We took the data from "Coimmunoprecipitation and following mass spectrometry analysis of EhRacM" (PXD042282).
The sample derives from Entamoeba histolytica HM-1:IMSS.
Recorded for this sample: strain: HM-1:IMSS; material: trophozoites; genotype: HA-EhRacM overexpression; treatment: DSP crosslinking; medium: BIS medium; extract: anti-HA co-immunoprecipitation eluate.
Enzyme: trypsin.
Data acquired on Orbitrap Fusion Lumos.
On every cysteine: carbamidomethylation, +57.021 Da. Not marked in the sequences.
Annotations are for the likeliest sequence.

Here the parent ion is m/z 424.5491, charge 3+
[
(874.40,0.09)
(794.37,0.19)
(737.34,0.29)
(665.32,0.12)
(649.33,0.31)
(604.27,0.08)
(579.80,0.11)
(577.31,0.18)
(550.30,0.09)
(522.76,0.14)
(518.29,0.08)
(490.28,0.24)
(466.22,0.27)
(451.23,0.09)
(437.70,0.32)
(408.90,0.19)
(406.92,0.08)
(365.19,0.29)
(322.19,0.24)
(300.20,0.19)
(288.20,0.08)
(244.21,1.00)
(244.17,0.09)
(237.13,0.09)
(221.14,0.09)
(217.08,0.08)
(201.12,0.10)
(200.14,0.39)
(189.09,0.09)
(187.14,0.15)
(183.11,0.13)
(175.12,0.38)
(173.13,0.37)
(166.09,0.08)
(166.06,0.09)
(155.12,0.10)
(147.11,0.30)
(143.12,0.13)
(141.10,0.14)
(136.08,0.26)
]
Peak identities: 175.12 is y1 +R; 322.19 is y2 +F; 490.28 is y4 +PA; 577.31 is y5 +S; 737.34 is y6 +C; 874.40 is y7 +H; 437.70 is y7^2; 522.76 is y9^2 +AV; 200.14 is a2
Suggested sequence: NIAVHCSPAFR
Confidence in the match: 99%
Close rivals: none
PTMs: only the fixed ones; Formula: C55H86N18O15S; Calculated monoisotopic mass: 1270.6241 Da; Precursor mass error: +1.1 ppm; Bonds covered: 7 of 10; Stretches of unproven order: N1-I2, A3-V4, P8-A9